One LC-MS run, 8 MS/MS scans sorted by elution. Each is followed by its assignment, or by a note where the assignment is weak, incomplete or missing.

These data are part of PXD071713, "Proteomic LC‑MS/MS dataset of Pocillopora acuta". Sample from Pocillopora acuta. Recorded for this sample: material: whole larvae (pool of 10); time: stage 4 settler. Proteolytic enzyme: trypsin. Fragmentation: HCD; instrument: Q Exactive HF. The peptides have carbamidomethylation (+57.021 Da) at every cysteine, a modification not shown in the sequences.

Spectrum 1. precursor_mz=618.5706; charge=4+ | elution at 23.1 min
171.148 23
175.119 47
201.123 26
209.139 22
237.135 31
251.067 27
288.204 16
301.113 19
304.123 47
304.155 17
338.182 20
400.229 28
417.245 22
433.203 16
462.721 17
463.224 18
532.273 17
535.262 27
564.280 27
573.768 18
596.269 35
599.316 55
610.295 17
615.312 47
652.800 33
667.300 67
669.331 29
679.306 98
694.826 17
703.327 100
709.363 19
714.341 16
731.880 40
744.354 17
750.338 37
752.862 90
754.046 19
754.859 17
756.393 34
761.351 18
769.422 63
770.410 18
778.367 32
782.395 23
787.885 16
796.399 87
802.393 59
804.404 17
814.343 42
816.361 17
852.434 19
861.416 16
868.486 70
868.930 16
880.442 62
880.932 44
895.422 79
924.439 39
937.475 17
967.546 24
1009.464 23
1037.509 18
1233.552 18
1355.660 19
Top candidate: AKN(deam)GQVIGVVVTASHNPEHDNGVK
Certainty: fair, 65%
Other possibilities: AKNGQ(deam)VIGVVVTASHNPEHDNGVK - speculative, 15%
Localization is not certain.
Explained peaks for the first candidate:
171.148 23 n/a
175.119 47 n/a
201.123 26 n/a
209.139 22 n/a
237.135 31 n/a
251.067 27 n/a
288.204 16 n/a
301.113 19 internal N(deam)GQ
304.123 47 n/a
304.155 17 n/a
338.182 20 n/a
400.229 28 n/a
417.245 22 y4
433.203 16 n/a
462.721 17 n/a
463.224 18 n/a
532.273 17 y5
535.262 27 y15+++
564.280 27 n/a
573.768 18 y10++
596.269 35 n/a
599.316 55 b6
610.295 17 n/a
615.312 47 n/a
652.800 33 y12++
667.300 67 n/a
669.331 29 y6
679.306 98 n/a
694.826 17 y13-NH3++
703.327 100 y13++
709.363 19 n/a
714.341 16 n/a
731.880 40 n/a
744.354 17 y14-NH3++
750.338 37 n/a
752.862 90 y14++
754.046 19 n/a
754.859 17 n/a
756.393 34 n/a
761.351 18 n/a
769.422 63 b8
770.410 18 n/a
778.367 32 n/a
782.395 23 n/a
787.885 16 n/a
796.399 87 n/a
802.393 59 y15++
804.404 17 n/a
814.343 42 n/a
816.361 17 n/a
852.434 19 n/a
861.416 16 n/a
868.486 70 b9
868.930 16 n/a
880.442 62 y17++
880.932 44 n/a
895.422 79 y8
924.439 39 n/a
937.475 17 n/a
967.546 24 b10
1009.464 23 y9
1037.509 18 n/a
1233.552 18 y11
1355.660 19 n/a

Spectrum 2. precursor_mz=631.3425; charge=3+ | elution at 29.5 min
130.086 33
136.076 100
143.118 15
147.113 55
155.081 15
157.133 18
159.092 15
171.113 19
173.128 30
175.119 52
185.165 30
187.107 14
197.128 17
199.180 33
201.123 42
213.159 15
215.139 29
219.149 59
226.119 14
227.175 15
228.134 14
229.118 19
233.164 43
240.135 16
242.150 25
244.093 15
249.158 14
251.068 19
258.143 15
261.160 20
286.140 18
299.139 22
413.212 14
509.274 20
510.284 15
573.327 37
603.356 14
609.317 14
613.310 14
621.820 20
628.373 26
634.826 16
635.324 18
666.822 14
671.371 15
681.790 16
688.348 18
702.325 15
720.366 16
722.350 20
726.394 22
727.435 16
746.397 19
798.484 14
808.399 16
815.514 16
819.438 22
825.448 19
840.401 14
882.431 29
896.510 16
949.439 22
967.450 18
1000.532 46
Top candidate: IGAHTFVVAIGHDPDTLK at M+1
Certainty: firm, 99%
Elemental formula: C86H135N23O25
Explained peaks:
130.086 33 y1-NH3
136.076 100 n/a
143.118 15 a2
147.113 55 y1
155.081 15 n/a
157.133 18 n/a
159.092 15 n/a
171.113 19 b2
173.128 30 n/a
175.119 52 n/a
185.165 30 n/a
187.107 14 n/a
197.128 17 n/a
199.180 33 n/a
201.123 42 n/a
213.159 15 n/a
215.139 29 n/a
219.149 59 n/a
226.119 14 n/a
227.175 15 n/a
228.134 14 n/a
229.118 19 n/a
233.164 43 n/a
240.135 16 n/a
242.150 25 b3
244.093 15 n/a
249.158 14 n/a
251.068 19 n/a
258.143 15 n/a
261.160 20 n/a
286.140 18 n/a
299.139 22 n/a
413.212 14 y7++
509.274 20 n/a
510.284 15 n/a
573.327 37 y5
603.356 14 n/a
609.317 14 b6-H2O
613.310 14 n/a
621.820 20 n/a
628.373 26 n/a
634.826 16 n/a
635.324 18 n/a
666.822 14 n/a
671.371 15 n/a
681.790 16 n/a
688.348 18 y6
702.325 15 n/a
720.366 16 n/a
722.350 20 n/a
726.394 22 b7
727.435 16 n/a
746.397 19 n/a
798.484 14 n/a
808.399 16 y7-NH3
815.514 16 n/a
819.438 22 n/a
825.448 19 b8
840.401 14 n/a
882.431 29 y8
896.510 16 b9
949.439 22 n/a
967.450 18 n/a
1000.532 46 n/a

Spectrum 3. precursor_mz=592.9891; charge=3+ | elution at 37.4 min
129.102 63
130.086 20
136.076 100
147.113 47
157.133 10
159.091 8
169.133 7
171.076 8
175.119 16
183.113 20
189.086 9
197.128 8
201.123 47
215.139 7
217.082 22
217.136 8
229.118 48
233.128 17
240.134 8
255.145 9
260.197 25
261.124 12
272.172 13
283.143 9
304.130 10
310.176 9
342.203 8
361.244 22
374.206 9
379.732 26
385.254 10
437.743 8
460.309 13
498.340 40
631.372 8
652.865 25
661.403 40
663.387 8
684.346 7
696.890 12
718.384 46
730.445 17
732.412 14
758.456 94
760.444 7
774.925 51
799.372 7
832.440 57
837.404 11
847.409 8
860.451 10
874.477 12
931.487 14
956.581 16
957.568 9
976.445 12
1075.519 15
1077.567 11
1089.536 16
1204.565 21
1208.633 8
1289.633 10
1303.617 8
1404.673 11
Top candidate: KVQIETDSSTDTPPKK at M+3
Certainty: speculative, 35%
Explained peaks:
129.102 63 y1-H2O
130.086 20 y1-NH3
136.076 100 n/a
147.113 47 y1
157.133 10 n/a
159.091 8 n/a
169.133 7 n/a
171.076 8 n/a
175.119 16 n/a
183.113 20 n/a
189.086 9 n/a
197.128 8 n/a
201.123 47 n/a
215.139 7 n/a
217.082 22 n/a
217.136 8 n/a
229.118 48 n/a
233.128 17 n/a
240.134 8 n/a
255.145 9 n/a
260.197 25 n/a
261.124 12 n/a
272.172 13 n/a
283.143 9 n/a
304.130 10 n/a
310.176 9 n/a
342.203 8 n/a
361.244 22 n/a
374.206 9 n/a
379.732 26 n/a
385.254 10 n/a
437.743 8 n/a
460.309 13 n/a
498.340 40 n/a
631.372 8 n/a
652.865 25 n/a
661.403 40 n/a
663.387 8 n/a
684.346 7 n/a
696.890 12 n/a
718.384 46 n/a
730.445 17 n/a
732.412 14 n/a
758.456 94 n/a
760.444 7 n/a
774.925 51 n/a
799.372 7 n/a
832.440 57 n/a
837.404 11 n/a
847.409 8 n/a
860.451 10 n/a
874.477 12 n/a
931.487 14 n/a
956.581 16 n/a
957.568 9 n/a
976.445 12 n/a
1075.519 15 y10
1077.567 11 n/a
1089.536 16 b10
1204.565 21 b11
1208.633 8 n/a
1289.633 10 n/a
1303.617 8 n/a
1404.673 11 n/a

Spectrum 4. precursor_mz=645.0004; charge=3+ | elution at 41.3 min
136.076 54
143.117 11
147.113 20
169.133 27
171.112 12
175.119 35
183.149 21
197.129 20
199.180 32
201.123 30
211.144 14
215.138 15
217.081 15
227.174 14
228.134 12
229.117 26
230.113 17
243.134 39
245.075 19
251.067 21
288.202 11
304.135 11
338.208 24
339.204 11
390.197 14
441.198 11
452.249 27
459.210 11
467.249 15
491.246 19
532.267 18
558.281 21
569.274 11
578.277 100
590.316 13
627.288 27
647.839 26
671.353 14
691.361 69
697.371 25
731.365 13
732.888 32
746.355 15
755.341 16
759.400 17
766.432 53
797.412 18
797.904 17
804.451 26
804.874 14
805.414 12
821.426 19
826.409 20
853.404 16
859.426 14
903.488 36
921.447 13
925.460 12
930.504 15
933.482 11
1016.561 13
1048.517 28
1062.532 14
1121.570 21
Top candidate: VESELLNVDELISTNEK at M+1
Certainty: firm, 98%
Elemental formula: C82H138N20O33
Explained peaks:
136.076 54 n/a
143.117 11 n/a
147.113 20 y1
169.133 27 n/a
171.112 12 n/a
175.119 35 n/a
183.149 21 n/a
197.129 20 n/a
199.180 32 n/a
201.123 30 a2
211.144 14 n/a
215.138 15 n/a
217.081 15 n/a
227.174 14 n/a
228.134 12 n/a
229.117 26 b2
230.113 17 n/a
243.134 39 n/a
245.075 19 n/a
251.067 21 n/a
288.202 11 n/a
304.135 11 n/a
338.208 24 n/a
339.204 11 n/a
390.197 14 y3
441.198 11 n/a
452.249 27 n/a
459.210 11 internal ESEL
467.249 15 y8++
491.246 19 y4
532.267 18 n/a
558.281 21 b5
569.274 11 n/a
578.277 100 y5
590.316 13 n/a
627.288 27 n/a
647.839 26 n/a
671.353 14 b6
691.361 69 y6
697.371 25 n/a
731.365 13 n/a
732.888 32 n/a
746.355 15 n/a
755.341 16 n/a
759.400 17 n/a
766.432 53 n/a
797.412 18 n/a
797.904 17 n/a
804.451 26 y7
804.874 14 n/a
805.414 12 n/a
821.426 19 n/a
826.409 20 n/a
853.404 16 n/a
859.426 14 n/a
903.488 36 n/a
921.447 13 n/a
925.460 12 n/a
930.504 15 n/a
933.482 11 y8
1016.561 13 n/a
1048.517 28 y9
1062.532 14 n/a
1121.570 21 n/a

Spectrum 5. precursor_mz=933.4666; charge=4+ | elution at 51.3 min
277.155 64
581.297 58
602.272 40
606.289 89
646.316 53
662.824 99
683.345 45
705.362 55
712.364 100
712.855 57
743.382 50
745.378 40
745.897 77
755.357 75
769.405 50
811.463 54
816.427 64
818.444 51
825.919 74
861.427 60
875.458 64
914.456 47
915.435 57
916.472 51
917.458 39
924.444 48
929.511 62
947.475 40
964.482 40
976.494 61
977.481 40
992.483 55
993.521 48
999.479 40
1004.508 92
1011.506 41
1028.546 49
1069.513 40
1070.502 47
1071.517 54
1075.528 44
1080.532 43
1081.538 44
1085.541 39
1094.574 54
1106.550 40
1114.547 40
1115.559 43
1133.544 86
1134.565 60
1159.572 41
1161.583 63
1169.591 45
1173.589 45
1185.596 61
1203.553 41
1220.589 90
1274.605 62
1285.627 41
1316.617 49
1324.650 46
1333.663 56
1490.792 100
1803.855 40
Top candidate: HVLVAHNNEFYVLNVFDGSQLLSEGELVAQMEK at M+1
Certainty: tentative, 50%
Other possibilities: HVLVAHNNEFYVLNVFDGSQ(deam)LLSEGELVAQMEK - speculative, 35%
Explained peaks for the first candidate:
277.155 64 n/a
581.297 58 b10++
602.272 40 y11-NH3++
606.289 89 y5
646.316 53 n/a
662.824 99 b11++
683.345 45 n/a
705.362 55 y6
712.364 100 b12++
712.855 57 n/a
743.382 50 n/a
745.378 40 n/a
745.897 77 n/a
755.357 75 n/a
769.405 50 n/a
811.463 54 n/a
816.427 64 n/a
818.444 51 y7
825.919 74 b14++
861.427 60 n/a
875.458 64 b15++
914.456 47 n/a
915.435 57 n/a
916.472 51 n/a
917.458 39 y17++
924.444 48 n/a
929.511 62 n/a
947.475 40 y8
964.482 40 n/a
976.494 61 n/a
977.481 40 n/a
992.483 55 n/a
993.521 48 n/a
999.479 40 n/a
1004.508 92 y9
1011.506 41 n/a
1028.546 49 n/a
1069.513 40 b19-H2O++
1070.502 47 n/a
1071.517 54 n/a
1075.528 44 n/a
1080.532 43 n/a
1081.538 44 n/a
1085.541 39 n/a
1094.574 54 n/a
1106.550 40 n/a
1114.547 40 n/a
1115.559 43 y10-H2O
1133.544 86 y10
1134.565 60 n/a
1159.572 41 n/a
1161.583 63 b10
1169.591 45 n/a
1173.589 45 n/a
1185.596 61 n/a
1203.553 41 y11-NH3
1220.589 90 y11
1274.605 62 n/a
1285.627 41 n/a
1316.617 49 y12-NH3
1324.650 46 b11
1333.663 56 y12
1490.792 100 n/a
1803.855 40 n/a

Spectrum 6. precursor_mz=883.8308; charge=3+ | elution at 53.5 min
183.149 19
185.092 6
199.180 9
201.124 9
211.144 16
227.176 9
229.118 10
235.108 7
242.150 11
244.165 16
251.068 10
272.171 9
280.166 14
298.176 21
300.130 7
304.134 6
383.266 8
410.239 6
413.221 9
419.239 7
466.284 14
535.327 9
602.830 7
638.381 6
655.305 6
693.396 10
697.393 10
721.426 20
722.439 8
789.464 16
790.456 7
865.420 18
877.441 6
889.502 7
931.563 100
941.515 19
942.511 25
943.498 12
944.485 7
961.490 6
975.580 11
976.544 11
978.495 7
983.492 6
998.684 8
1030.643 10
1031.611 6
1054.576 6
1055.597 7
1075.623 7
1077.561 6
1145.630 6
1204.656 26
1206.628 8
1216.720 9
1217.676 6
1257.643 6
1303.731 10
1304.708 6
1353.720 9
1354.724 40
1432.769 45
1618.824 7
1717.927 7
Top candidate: LLTEVHPVSVEVEWVPISVGALFK at M+1
Certainty: firm, 99%
Elemental formula: C126H198N28O34
Explained peaks:
183.149 19 internal PI-CO
185.092 6 n/a
199.180 9 a2
201.124 9 internal IS
211.144 16 internal PI
227.176 9 b2
229.118 10 internal EV
235.108 7 n/a
242.150 11 internal GAL
244.165 16 n/a
251.068 10 n/a
272.171 9 n/a
280.166 14 internal PIS-H2O
298.176 21 internal PIS
300.130 7 n/a
304.134 6 n/a
383.266 8 n/a
410.239 6 n/a
413.221 9 n/a
419.239 7 n/a
466.284 14 y9++
535.327 9 y5
602.830 7 b11++
638.381 6 n/a
655.305 6 n/a
693.396 10 b6
697.393 10 n/a
721.426 20 y7
722.439 8 n/a
789.464 16 n/a
790.456 7 b7
865.420 18 n/a
877.441 6 n/a
889.502 7 b8
931.563 100 y9
941.515 19 n/a
942.511 25 n/a
943.498 12 n/a
944.485 7 n/a
961.490 6 n/a
975.580 11 n/a
976.544 11 b9
978.495 7 n/a
983.492 6 n/a
998.684 8 n/a
1030.643 10 y10
1031.611 6 n/a
1054.576 6 n/a
1055.597 7 n/a
1075.623 7 b10
1077.561 6 n/a
1145.630 6 n/a
1204.656 26 b11
1206.628 8 n/a
1216.720 9 y11
1217.676 6 n/a
1257.643 6 n/a
1303.731 10 b12
1304.708 6 n/a
1353.720 9 n/a
1354.724 40 n/a
1432.769 45 b13
1618.824 7 b14
1717.927 7 b15

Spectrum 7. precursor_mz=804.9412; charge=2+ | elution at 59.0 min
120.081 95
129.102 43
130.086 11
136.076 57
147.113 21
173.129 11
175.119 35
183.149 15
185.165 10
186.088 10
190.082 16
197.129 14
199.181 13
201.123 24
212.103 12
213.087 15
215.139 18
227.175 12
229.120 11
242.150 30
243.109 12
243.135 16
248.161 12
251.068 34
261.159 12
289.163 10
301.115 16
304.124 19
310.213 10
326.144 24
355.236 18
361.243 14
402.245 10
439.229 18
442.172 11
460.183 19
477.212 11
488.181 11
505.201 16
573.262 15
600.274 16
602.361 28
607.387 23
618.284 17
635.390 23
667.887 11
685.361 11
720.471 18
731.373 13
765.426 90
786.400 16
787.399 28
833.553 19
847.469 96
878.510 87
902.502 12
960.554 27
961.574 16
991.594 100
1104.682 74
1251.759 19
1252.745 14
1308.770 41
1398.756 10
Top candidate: N(deam)GQGFLLIYSLLNR
Certainty: good, 95%
Other possibilities: NGQ(deam)GFLLIYSLLNR - speculative, 5%
Localization is not certain.
Elemental formula: C74H117N19O21
Explained peaks for the first candidate:
120.081 95 F immonium
129.102 43 n/a
130.086 11 n/a
136.076 57 Y immonium
147.113 21 n/a
173.129 11 internal SL-CO
175.119 35 y1
183.149 15 n/a
185.165 10 n/a
186.088 10 internal GQ
190.082 16 n/a
197.129 14 n/a
199.181 13 internal LL-CO
201.123 24 internal SL
212.103 12 n/a
213.087 15 n/a
215.139 18 n/a
227.175 12 internal LL
229.120 11 n/a
242.150 30 n/a
243.109 12 internal GQG
243.135 16 n/a
248.161 12 n/a
251.068 34 n/a
261.159 12 internal FL
289.163 10 y2
301.115 16 b3
304.124 19 n/a
310.213 10 n/a
326.144 24 n/a
355.236 18 n/a
361.243 14 n/a
402.245 10 y3
439.229 18 n/a
442.172 11 n/a
460.183 19 n/a
477.212 11 a5
488.181 11 b5-NH3
505.201 16 b5
573.262 15 n/a
600.274 16 b6-H2O
602.361 28 y5
607.387 23 n/a
618.284 17 b6
635.390 23 n/a
667.887 11 n/a
685.361 11 n/a
720.471 18 n/a
731.373 13 b7
765.426 90 y6
786.400 16 n/a
787.399 28 n/a
833.553 19 n/a
847.469 96 n/a
878.510 87 y7
902.502 12 n/a
960.554 27 n/a
961.574 16 n/a
991.594 100 y8
1104.682 74 y9
1251.759 19 y10
1252.745 14 n/a
1308.770 41 y11
1398.756 10 n/a

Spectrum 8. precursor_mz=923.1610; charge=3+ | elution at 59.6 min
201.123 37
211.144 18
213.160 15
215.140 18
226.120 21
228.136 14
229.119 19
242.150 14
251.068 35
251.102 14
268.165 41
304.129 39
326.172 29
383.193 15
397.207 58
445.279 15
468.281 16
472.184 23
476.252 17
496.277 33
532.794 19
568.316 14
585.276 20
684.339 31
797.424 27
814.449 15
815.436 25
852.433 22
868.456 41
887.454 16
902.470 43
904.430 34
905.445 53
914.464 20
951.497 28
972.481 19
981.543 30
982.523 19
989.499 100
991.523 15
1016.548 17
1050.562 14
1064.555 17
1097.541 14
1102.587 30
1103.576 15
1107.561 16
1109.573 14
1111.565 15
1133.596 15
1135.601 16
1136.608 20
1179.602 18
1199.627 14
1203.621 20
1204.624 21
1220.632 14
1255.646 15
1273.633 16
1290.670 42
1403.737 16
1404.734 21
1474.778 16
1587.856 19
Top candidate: DLPAVPQMDLVLAISTISSNANANLAK at M+1
Certainty: firm, 99%
Elemental formula: C120H204N32O40S
Explained peaks:
201.123 37 a2
211.144 18 n/a
213.160 15 n/a
215.140 18 n/a
226.120 21 n/a
228.136 14 n/a
229.119 19 b2
242.150 14 n/a
251.068 35 n/a
251.102 14 n/a
268.165 41 internal PAV
304.129 39 n/a
326.172 29 b3
383.193 15 n/a
397.207 58 b4
445.279 15 y4
468.281 16 a5
472.184 23 internal PQMD
476.252 17 n/a
496.277 33 b5
532.794 19 n/a
568.316 14 n/a
585.276 20 n/a
684.339 31 internal PQMDLV
797.424 27 n/a
814.449 15 n/a
815.436 25 y8
852.433 22 b8
868.456 41 n/a
887.454 16 n/a
902.470 43 y9
904.430 34 n/a
905.445 53 n/a
914.464 20 n/a
951.497 28 n/a
972.481 19 y10-NH3
981.543 30 n/a
982.523 19 n/a
989.499 100 y10
991.523 15 n/a
1016.548 17 n/a
1050.562 14 n/a
1064.555 17 n/a
1097.541 14 n/a
1102.587 30 y11
1103.576 15 n/a
1107.561 16 n/a
1109.573 14 n/a
1111.565 15 n/a
1133.596 15 n/a
1135.601 16 n/a
1136.608 20 n/a
1179.602 18 b11
1199.627 14 n/a
1203.621 20 y12
1204.624 21 y12 isotope
1220.632 14 n/a
1255.646 15 n/a
1273.633 16 y13-NH3
1290.670 42 y13
1403.737 16 y14
1404.734 21 y14 isotope
1474.778 16 y15
1587.856 19 y16